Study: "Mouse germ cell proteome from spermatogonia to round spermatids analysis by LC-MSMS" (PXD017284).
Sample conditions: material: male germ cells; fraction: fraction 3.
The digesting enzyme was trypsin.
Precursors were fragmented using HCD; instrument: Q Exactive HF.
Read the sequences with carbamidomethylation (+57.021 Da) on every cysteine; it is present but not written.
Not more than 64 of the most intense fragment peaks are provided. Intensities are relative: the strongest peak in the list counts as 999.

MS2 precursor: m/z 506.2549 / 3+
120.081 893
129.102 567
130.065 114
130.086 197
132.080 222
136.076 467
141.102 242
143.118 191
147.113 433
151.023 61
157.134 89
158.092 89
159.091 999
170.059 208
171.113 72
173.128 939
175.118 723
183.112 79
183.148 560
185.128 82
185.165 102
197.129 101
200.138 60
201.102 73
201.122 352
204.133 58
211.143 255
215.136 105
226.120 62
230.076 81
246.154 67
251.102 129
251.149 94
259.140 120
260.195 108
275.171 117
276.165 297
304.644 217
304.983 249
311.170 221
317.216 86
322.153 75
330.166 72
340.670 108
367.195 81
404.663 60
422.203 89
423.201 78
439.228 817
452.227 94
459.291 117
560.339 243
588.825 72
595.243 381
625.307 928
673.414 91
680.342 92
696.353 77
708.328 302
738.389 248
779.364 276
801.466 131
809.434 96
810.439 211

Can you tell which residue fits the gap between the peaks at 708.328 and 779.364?
Measured gap 71.036 versus residue mass 71.037: a match to alanine (A).

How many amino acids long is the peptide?
13 amino acid residues.

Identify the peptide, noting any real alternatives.
N(deam)LHGDGIALWYTR
Chance of being right: 0.95
Also possible: -

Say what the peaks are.
| m/z | ion |
|---|---|
| 136.076 | imm Y |
| 143.118 | GI-CO internal |
| 157.134 | IA-CO internal |
| 158.092 | y1-NH3 |
| 159.091 | imm W |
| 171.113 | GI internal |
| 175.118 | y1 |
| 185.128 | IA internal |
| 201.122 | a2 |
| 230.076 | GDG internal |
| 251.149 | LH internal |
| 259.140 | y2-NH3 |
| 276.165 | y2 |
| 304.644 | y4-NH3++ |
| 422.203 | y3-NH3 |
| 423.201 | b4 |
| 439.228 | y3 |
| 595.243 | b6 |
| 625.307 | y4 |
| 708.328 | b7 |
| 738.389 | y5 |
| 779.364 | b8 |
| 809.434 | y6 |

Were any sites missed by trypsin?
Zero.